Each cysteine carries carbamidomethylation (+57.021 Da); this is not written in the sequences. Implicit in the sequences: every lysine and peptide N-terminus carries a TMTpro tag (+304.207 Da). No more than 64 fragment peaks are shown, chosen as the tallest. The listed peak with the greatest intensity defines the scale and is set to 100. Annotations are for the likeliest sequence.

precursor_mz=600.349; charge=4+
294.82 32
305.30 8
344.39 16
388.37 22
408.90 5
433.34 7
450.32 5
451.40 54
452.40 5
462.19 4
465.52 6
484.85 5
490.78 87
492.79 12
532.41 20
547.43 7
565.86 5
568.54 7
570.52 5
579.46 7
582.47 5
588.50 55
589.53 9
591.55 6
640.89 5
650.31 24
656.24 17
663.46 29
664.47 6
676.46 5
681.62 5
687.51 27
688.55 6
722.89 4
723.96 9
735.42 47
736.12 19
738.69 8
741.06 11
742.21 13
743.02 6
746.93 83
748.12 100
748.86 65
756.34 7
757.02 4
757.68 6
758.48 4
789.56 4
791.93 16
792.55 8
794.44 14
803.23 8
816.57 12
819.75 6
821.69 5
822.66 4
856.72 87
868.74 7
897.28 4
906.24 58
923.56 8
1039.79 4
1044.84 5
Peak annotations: y2^2+ = 294.82, y3^2+ = 344.39, y4^2+ = 408.90, y1 = 451.40, y1 isotope = 452.40, y7^3+ = 492.79, b2 = 532.41, y2 = 588.50, y2 isotope = 589.53, b11^3+ or y11-H2O^3+ = 650.31, y11^3+ = 656.24, b3 = 663.46, b3 isotope = 664.47, y6^2+ = 681.62, y3 = 687.51, y3 isotope = 688.55, b7^2+ = 735.42, y7^2+ = 738.69, b8^2+ = 791.93, b4 = 794.44, y8^2+ = 803.23, y4 = 816.57, b9^2+ = 856.72, y9^2+ = 868.74, b10^2+ = 906.24, b5 = 923.56
First choice: QVMMENKLEVHK, 0.99
Modifications: only the fixed ones
Matched intensity: 51%
Cleavages seen: 11 of 11
Source protein: Ubiquitin carboxyl-terminal hydrolase 47 (USP47, Q96K76)
Species: Homo sapiens
Measured neutral mass: 2397.367 Da

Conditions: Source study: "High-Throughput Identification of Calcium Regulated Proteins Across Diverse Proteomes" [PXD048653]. The sample was obtained from Homo sapiens. Sample conditions: strain: HEK293T; material: cell lysate, soluble fraction after heating; treatment: thermal gradient 42-62 °C (PISA); fraction: 2. The digest was prepared with trypsin. The measurements used Orbitrap Eclipse as the mass spectrometer and CID for fragmentation. MS2 resolution: low (0.5 m/z tolerance).